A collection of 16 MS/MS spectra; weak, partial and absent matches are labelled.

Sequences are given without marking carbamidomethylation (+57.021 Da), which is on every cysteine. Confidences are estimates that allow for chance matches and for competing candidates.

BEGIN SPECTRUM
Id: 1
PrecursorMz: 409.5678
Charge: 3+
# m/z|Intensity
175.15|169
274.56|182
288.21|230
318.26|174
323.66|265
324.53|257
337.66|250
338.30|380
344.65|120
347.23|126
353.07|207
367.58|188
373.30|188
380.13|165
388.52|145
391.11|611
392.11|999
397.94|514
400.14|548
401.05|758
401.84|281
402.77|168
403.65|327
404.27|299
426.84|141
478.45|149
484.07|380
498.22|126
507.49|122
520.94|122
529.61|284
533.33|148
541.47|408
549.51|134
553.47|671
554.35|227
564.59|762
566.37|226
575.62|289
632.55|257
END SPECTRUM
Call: VPHQIVGVYSK
ID confidence: 70%
Neutral mass: 1225.682 Da
Matched peaks: 553.47 = y5; 564.59 = y10++; 288.21 = b5++; 337.66 = b6++; 403.65 = p-H2O+++; 554.35 = y5 iso1

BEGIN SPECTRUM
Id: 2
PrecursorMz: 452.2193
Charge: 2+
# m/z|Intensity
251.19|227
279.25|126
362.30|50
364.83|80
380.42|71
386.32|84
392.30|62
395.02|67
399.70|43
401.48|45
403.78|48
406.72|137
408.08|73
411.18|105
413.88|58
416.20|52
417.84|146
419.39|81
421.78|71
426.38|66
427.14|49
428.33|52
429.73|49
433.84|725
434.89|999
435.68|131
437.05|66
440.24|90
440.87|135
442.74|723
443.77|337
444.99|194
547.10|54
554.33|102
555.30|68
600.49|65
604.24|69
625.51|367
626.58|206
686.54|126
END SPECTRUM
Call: DYAQAHAK
ID confidence: 95%
Bonds covered: 5 of 7
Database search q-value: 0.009
Neutral mass: 902.424 Da
Matched peaks: 426.38 = y4; 554.33 = y5; 625.51 = y6; 395.02 = y7++; 279.25 = b2; 686.54 = b6; 251.19 = a2; 442.74 = p-H2O++

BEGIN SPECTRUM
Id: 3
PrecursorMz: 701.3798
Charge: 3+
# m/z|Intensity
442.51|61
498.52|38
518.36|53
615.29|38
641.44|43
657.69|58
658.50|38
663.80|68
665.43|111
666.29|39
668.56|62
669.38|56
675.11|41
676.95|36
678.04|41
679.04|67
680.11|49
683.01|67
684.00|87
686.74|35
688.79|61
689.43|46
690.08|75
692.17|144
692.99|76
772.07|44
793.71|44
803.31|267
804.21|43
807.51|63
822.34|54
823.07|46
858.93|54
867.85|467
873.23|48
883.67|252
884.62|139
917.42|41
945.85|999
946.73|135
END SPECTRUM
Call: IVGVEPTESNVLSGGKPGPHK
ID confidence: 90%
Bonds covered: 4 of 20
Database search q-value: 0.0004
Neutral mass: 2101.118 Da
Matched peaks: 803.31 = y16++; 867.85 = y17++; 945.85 = y19++; 692.17 = b14++

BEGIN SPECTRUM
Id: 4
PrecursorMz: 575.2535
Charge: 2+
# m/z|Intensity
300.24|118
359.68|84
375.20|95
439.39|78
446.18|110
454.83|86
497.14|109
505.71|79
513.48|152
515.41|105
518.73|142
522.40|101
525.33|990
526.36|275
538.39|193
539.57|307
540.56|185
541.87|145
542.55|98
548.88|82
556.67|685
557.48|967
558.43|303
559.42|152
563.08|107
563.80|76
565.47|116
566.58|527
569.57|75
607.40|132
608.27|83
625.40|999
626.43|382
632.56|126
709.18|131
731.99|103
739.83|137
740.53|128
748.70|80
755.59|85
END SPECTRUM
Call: SFFGWNGSTF
ID confidence: 60%
Neutral mass: 1148.492 Da
Matched peaks: 525.33 = y5; 439.39 = b4; 625.40 = b5; 566.58 = p-H2O++; 526.36 = y5 iso1; 626.43 = b5 iso1

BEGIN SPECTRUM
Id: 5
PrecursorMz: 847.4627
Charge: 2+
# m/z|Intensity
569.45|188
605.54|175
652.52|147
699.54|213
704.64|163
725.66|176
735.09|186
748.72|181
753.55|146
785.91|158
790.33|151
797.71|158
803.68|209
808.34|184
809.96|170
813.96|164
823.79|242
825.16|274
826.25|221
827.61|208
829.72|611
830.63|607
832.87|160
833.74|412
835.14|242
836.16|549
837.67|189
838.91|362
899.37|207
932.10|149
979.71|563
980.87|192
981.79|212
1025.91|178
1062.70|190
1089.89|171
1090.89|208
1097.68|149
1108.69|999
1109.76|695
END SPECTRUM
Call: LLAASEEFEVFALVR
ID confidence: 90%
Bonds covered: 4 of 14
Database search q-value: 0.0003
From protein: NAD(P)-binding domain-containing protein (SELMODRAFT_269454, D8T013)
Neutral mass: 1692.911 Da
Matched peaks: 605.54 = y5; 704.64 = y6; 833.74 = y7; 1109.76 = y9; 1089.89 = b10; 838.91 = p-H2O++

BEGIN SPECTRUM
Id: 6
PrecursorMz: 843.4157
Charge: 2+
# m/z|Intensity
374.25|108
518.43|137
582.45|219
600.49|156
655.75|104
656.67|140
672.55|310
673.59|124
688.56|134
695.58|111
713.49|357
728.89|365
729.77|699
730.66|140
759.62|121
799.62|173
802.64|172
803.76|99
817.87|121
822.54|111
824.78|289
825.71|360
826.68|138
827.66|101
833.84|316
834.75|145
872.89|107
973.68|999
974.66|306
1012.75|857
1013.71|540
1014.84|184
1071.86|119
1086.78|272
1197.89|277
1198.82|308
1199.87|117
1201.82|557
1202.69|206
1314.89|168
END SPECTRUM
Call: EIEIDIEPNDTIER
ID confidence: 90%
Bonds covered: 5 of 13
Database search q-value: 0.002
From protein: Small ubiquitin-related modifier (SELMODRAFT_108919, D8RGT0)
Neutral mass: 1684.817 Da
Matched peaks: 518.43 = y4; 973.68 = y8; 1086.78 = y9; 1201.82 = y10; 1314.89 = y11; 600.49 = b5; 713.49 = b6; 582.45 = b5-H2O; 695.58 = b6-H2O; 974.66 = y8 iso1; 1202.69 = y10 iso1

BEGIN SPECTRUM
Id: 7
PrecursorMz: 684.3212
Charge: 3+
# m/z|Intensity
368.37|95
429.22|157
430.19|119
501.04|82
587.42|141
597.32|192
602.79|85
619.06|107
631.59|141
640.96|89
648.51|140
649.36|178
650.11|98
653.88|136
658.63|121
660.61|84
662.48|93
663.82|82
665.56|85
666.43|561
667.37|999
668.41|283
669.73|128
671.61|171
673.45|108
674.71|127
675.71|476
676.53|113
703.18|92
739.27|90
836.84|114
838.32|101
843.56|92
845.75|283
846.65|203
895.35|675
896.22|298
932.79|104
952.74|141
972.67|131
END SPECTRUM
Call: EDNNLSAVEYELVNVVDE
ID confidence: 60%
Neutral mass: 2049.942 Da
Matched peaks: 674.71 = y6; 673.45 = b6; 843.56 = b8; 972.67 = b9; 739.27 = b13++; 845.75 = b15++; 895.35 = b16++; 952.74 = b17++

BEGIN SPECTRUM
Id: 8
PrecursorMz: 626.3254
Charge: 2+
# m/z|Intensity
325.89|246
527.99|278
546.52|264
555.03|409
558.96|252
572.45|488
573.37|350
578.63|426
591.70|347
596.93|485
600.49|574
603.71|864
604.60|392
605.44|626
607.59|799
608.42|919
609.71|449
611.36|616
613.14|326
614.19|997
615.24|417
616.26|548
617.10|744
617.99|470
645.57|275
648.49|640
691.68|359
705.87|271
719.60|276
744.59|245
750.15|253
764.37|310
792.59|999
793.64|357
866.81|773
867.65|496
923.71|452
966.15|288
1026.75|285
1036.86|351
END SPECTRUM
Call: TNLMFVGDGIGK
ID confidence: 90%
Bonds covered: 5 of 11
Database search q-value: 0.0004
Neutral mass: 1250.636 Da
Matched peaks: 546.52 = y6; 645.57 = y7; 792.59 = y8; 923.71 = y9; 1036.86 = y10; 607.59 = b5; 793.64 = y8 iso1

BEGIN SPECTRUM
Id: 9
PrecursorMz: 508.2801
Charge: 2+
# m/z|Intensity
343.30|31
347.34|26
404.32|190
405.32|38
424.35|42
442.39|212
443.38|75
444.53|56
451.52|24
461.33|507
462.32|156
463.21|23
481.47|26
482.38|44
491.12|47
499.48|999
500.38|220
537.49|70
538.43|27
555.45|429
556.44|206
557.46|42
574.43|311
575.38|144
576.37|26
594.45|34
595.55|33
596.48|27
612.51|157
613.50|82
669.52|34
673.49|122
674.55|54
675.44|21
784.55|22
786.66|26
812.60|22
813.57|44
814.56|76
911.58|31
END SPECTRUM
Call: GATLVLGGDGR
ID confidence: 99%
Bonds covered: 7 of 10
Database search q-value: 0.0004
Neutral mass: 1014.546 Da
Matched peaks: 347.34 = y3; 404.32 = y4; 461.33 = y5; 574.43 = y6; 673.49 = y7; 786.66 = y8; 343.30 = b4; 442.39 = b5; 555.45 = b6; 612.51 = b7; 669.52 = b8; 784.55 = b9; 424.35 = b5-H2O; 537.49 = b6-H2O; 594.45 = b7-H2O; 813.57 = a10; 499.48 = p-H2O++; 405.32 = y4 iso1; 462.32 = y5 iso1; 538.43 = b6-H2O iso1; 575.38 = y6 iso1; 613.50 = b7 iso1; 674.55 = y7 iso1

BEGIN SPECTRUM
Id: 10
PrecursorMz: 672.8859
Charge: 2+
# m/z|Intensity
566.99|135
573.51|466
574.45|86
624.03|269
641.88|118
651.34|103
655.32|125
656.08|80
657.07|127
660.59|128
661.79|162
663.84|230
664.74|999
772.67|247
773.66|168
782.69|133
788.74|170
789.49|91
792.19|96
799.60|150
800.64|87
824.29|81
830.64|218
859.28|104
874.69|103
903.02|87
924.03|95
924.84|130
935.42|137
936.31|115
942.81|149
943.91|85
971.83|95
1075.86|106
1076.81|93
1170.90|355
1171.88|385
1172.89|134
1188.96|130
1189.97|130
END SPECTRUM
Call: RIYLPEGILDR
ID confidence: 99%
Bonds covered: 6 of 10
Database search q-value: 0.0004
From protein: Chlorophyll a-b binding protein, chloroplastic (Lhcb5-1, D8S9D6)
Neutral mass: 1343.757 Da
Matched peaks: 573.51 = y5; 799.60 = y7; 1075.86 = y9; 1188.96 = y10; 772.67 = b6; 942.81 = b8; 1170.90 = b10; 1171.88 = y10-NH3; 574.45 = y5 iso1; 800.64 = y7 iso1; 943.91 = b8 iso1; 1172.89 = y10-NH3 iso1

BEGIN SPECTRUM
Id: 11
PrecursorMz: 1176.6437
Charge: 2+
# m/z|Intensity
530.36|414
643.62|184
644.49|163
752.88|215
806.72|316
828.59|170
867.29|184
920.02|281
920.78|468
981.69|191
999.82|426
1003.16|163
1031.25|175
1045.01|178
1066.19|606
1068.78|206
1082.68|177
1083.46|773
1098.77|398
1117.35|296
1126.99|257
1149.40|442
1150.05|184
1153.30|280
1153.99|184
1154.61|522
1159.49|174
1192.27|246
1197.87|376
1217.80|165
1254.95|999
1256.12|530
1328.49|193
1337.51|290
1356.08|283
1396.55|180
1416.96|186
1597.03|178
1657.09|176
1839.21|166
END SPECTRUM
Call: SIALVTTALEVGDYLYLGNLAR
ID confidence: 90%
Bonds covered: 8 of 21
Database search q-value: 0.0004
Neutral mass: 2351.273 Da
Matched peaks: 530.36 = y5; 643.62 = y6; 806.72 = y7; 920.02 = y8; 1082.68 = y9; 1197.87 = y10; 1254.95 = y11; 999.82 = b10; 1098.77 = b11; 981.69 = b10-H2O; 1256.12 = y11 iso1

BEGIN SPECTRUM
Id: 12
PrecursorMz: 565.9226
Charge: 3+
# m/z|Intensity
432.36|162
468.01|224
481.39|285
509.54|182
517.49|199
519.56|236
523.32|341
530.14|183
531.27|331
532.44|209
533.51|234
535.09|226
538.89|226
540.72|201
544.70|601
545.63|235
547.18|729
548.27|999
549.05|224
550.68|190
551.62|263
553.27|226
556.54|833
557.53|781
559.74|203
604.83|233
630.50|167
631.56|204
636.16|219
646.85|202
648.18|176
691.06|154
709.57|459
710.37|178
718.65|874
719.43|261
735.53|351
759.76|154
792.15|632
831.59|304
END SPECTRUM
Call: LM[+15.9949]EVHGDYSEDTGVK
ID confidence: 90%
Bonds covered: 5 of 14
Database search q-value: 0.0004
From protein: Small ribosomal subunit protein eS1 (SELMODRAFT_160008, D8SVC4)
Neutral mass: 1694.746 Da
Matched peaks: 648.18 = y6; 735.53 = y7; 718.65 = y13++; 792.15 = y14++; 481.39 = b8++; 646.85 = b11++

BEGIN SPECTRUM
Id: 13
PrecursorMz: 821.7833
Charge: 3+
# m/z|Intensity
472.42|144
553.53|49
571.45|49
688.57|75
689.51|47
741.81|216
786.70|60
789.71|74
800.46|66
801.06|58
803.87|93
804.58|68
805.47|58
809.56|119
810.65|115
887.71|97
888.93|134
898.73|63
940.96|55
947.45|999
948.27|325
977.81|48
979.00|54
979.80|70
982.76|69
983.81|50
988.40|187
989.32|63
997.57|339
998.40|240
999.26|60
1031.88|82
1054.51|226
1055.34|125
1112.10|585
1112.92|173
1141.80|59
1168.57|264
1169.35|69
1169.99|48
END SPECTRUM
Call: KIDLTPAQDALRPLQDAANSVAR
ID confidence: 90%
Bonds covered: 9 of 22
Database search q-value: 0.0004
From protein: Plastid lipid-associated protein/fibrillin conserved domain-containing protein (SELMODRAFT_163532, D8QPE0)
Neutral mass: 2462.328 Da
Matched peaks: 688.57 = y7; 803.87 = y8; 1141.80 = y11; 898.73 = y17++; 947.45 = y18++; 997.57 = y19++; 1054.51 = y20++; 1168.57 = y22++; 982.76 = b9; 888.93 = b16++; 553.53 = b5-H2O; 741.81 = y14++ or y21+++; 983.81 = b9 iso1

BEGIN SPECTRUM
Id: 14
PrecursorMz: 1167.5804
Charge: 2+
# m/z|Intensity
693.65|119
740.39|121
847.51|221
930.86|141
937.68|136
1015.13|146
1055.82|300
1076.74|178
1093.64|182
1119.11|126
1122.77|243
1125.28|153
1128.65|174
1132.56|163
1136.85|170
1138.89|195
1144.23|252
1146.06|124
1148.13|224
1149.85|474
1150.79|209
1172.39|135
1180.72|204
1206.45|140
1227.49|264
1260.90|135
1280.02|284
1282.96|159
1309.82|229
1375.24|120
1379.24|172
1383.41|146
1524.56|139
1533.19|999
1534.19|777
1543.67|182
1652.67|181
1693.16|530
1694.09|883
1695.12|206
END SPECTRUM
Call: TQLEAVCPGVVSCADVLAFAAR
ID confidence: 60%
Neutral mass: 2333.146 Da
Matched peaks: 1093.64 = y10; 1180.72 = y11; 1280.02 = y12; 1533.19 = y15; 1693.16 = y16; 1055.82 = b10; 1076.74 = y10-NH3; 1136.85 = b11-H2O; 1534.19 = y15 iso1

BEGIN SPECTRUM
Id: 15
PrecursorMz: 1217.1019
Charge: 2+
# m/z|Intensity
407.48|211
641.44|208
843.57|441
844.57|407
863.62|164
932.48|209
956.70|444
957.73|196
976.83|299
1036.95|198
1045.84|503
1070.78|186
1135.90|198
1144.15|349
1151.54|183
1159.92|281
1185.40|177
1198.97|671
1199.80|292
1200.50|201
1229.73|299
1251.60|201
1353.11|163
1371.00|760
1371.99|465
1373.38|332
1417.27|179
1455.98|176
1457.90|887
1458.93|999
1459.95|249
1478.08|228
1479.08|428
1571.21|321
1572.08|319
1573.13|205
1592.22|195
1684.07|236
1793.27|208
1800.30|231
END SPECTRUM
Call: MLVYQDLLSGDELLSDSFPYK
ID confidence: 99%
Bonds covered: 9 of 20
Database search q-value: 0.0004
From protein: TCTP domain-containing protein (SELMODRAFT_161252, D8SHD6)
Neutral mass: 2432.189 Da
Matched peaks: 407.48 = y3; 641.44 = y5; 843.57 = y7; 956.70 = y8; 1198.97 = y10; 1371.00 = y12; 1457.90 = y13; 1571.21 = y14; 1684.07 = y15; 863.62 = b7; 976.83 = b8; 1478.08 = b13; 1793.27 = b16; 1036.95 = y18-H2O++; 1045.84 = y18++ or b9-H2O; 957.73 = y8 iso1; 1199.80 = y10 iso1; 1371.99 = y12 iso1; 1458.93 = y13 iso1; 1572.08 = y14 iso1

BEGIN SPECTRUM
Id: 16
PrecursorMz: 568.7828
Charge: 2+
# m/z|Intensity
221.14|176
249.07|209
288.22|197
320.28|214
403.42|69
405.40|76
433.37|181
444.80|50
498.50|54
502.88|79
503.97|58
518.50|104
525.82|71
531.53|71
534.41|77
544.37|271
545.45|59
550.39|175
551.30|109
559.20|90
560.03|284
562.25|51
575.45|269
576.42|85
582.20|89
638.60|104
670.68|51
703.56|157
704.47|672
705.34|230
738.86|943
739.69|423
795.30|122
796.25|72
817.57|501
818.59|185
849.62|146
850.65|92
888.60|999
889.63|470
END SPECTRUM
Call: TFALEGDDLR
ID confidence: 99%
Bonds covered: 6 of 9
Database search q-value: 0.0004
From protein: PsbP C-terminal domain-containing protein (SELMODRAFT_47401, D8S758)
Neutral mass: 1135.551 Da
Matched peaks: 403.42 = y3; 575.45 = y5; 704.47 = y6; 817.57 = y7; 888.60 = y8; 444.80 = y8++; 320.28 = b3; 433.37 = b4; 849.62 = b8; 544.37 = b5-H2O; 221.14 = a2; 405.40 = a4; 534.41 = a5; 288.22 = y2 or y5++; 518.50 = y4 or y9++; 560.03 = p-H2O++; 545.45 = b5-H2O iso1; 576.42 = y5 iso1; 705.34 = y6 iso1; 818.59 = y7 iso1; 850.65 = b8 iso1; 889.63 = y8 iso1

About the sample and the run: Species sampled: Selaginella moellendorffii. Protein cleavage by trypsin. Which instrument? Orbitrap Fusion Lumos. Fragment tolerance: 0.5 m/z.